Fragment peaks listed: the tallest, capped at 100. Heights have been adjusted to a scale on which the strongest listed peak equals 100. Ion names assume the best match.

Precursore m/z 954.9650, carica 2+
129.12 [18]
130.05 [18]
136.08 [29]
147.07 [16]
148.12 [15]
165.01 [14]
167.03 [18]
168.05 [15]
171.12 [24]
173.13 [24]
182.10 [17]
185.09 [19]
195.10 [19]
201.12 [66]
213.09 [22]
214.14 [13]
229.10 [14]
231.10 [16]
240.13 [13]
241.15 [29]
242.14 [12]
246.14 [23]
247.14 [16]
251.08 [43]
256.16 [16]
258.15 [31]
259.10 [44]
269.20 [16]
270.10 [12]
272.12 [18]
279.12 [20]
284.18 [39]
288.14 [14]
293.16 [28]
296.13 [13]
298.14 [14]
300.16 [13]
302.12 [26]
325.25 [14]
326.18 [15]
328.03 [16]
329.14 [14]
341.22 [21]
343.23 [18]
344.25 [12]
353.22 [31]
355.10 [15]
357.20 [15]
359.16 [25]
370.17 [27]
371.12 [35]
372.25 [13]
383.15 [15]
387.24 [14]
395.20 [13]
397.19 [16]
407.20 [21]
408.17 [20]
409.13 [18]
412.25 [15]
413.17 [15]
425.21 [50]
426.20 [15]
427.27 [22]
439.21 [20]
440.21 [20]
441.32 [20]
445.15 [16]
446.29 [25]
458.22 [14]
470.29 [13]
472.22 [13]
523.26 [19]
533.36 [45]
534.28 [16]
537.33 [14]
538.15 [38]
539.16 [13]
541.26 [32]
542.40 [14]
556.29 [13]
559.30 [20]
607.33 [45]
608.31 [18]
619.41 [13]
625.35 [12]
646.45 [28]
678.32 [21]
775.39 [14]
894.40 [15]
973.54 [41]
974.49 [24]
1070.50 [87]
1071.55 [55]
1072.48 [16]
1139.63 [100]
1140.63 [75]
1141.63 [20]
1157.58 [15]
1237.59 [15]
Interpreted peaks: 147.07 [y1], 246.14 [y2], 446.29 [y4], 533.36 [y5], 646.45 [y6], 775.39 [y7], 973.54 [y9], 1237.59 [y11], 619.41 [y11^2], 201.12 [b2], 302.12 [b3], 559.30 [b6], 129.12 [y1-18], 357.20 [y3-18], 1139.63 [y11-98], 284.18 [b3-18], 371.12 [b4-18], 541.26 [b6-18], 173.13 [a2], 534.28 [y5 M+1], 542.40 [b6-18 M+1], 974.49 [y9 M+1]
Interpretation: AETSLGIPS(ph)PTEISAEVK
Estimated probability: 0.98
Formula: C79H134N19O33P | Error: +1.3 ppm | Explained intensity: 28% | Cleavages seen: 11 of 17 | Species: Mus musculus | Precursor neutral mass: 1907.915 Da

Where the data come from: This sample is of Mus musculus origin. Mass spectrometer: Orbitrap Fusion Lumos. Fragment tolerance: 0.5 m/z.